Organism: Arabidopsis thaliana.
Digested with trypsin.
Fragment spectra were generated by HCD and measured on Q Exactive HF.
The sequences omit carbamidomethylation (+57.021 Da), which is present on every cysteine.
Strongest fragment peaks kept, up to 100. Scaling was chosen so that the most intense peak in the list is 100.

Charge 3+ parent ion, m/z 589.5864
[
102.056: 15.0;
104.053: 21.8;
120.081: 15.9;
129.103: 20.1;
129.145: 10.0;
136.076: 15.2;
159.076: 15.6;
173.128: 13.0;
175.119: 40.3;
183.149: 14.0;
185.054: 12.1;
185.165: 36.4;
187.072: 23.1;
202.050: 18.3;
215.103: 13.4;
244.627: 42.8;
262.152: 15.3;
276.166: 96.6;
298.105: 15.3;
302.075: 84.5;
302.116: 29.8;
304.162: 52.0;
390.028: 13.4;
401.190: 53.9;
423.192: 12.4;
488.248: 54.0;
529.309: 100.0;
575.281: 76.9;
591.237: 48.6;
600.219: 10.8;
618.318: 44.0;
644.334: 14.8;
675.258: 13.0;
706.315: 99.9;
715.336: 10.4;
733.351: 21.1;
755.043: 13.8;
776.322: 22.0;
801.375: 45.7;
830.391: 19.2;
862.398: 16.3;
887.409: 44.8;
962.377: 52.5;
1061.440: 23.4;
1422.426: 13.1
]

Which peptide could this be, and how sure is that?
KMEEEEEGVMSPDTR, probability 90%

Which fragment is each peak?
706.315 y6
276.166 y2
575.281 y5
488.248 y4
962.377 b8
244.627 y4^2
175.119 y1
1061.440 b9
776.322 b6
104.053 immonium M
862.398 y8
102.056 immonium E
423.192 y8-NH3^2

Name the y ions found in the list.
y1, y2, y4, y5, y6 and y8.

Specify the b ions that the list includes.
b6, b8 and b9.

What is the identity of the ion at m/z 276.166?
Ion y2 is the peak at m/z 276.166: the last 2 residues (TR), charge 1+.

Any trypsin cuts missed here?
1: after K1.